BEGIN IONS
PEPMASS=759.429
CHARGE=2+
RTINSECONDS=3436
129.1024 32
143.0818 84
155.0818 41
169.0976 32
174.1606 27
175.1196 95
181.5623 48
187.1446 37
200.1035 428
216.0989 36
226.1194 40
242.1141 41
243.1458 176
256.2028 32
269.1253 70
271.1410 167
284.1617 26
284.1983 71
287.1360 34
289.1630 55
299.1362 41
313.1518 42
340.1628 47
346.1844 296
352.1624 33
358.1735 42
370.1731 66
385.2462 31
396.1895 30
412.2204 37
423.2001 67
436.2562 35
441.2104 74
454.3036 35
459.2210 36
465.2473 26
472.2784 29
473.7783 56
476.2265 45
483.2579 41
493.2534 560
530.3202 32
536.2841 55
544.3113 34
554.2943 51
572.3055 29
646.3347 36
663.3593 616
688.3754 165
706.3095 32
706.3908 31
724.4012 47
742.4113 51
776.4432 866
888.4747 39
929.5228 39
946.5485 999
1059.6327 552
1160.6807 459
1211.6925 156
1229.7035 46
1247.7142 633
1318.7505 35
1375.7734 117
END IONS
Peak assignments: [(175.12, "y1"), (289.16, "y2"), (346.18, "y3"), (493.25, "y4"), (663.36, "y5"), (776.44, "y6"), (946.55, "y7"), (473.78, "y7++"), (1059.63, "y8"), (530.32, "y8++"), (1160.68, "y9"), (1247.71, "y10"), (1318.75, "y11"), (1375.77, "y12"), (143.08, "b2"), (200.10, "b3"), (271.14, "b4"), (358.17, "b5"), (459.22, "b6"), (572.31, "b7"), (742.41, "b8"), (476.23, "y4-NH3"), (646.33, "y5-NH3"), (929.52, "y7-NH3"), (340.16, "b5-H2O"), (441.21, "b6-H2O"), (554.29, "b7-H2O"), (724.40, "b8-H2O"), (1211.69, "b12-H2O"), (243.15, "a4"), (544.31, "a7"), (216.10, "internal GAS"), (256.20, "internal LK(+42.01)-CO"), (284.20, "internal LK(+42.01)"), (287.14, "internal AGAS"), (385.25, "internal TLK(+42.01)"), (454.30, "internal K(+42.01)LK(+42.01)"), (472.28, "internal STLK(+42.01)")]
Proposed sequence: AAGASTLK(+42.01)LK(+42.01)FGNR (90%)
PTMs: acetylation on K8 and acetylation on K10
Elemental formula: C67H112N20O20
Share of listed intensity explained: 86%
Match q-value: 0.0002
From protein: Multifunctional protein URA2 (URA2, P07259)
Precursor neutral mass: 1516.843 Da
Order taken from the database: none

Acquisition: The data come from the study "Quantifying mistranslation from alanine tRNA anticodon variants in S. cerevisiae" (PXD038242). Taxonomy: Saccharomyces cerevisiae. Recorded for this sample: material: cells; medium: medium lacking leucine and uracil. The sample was digested using trypsin. The measurements used Orbitrap Eclipse as the mass spectrometer and HCD for fragmentation.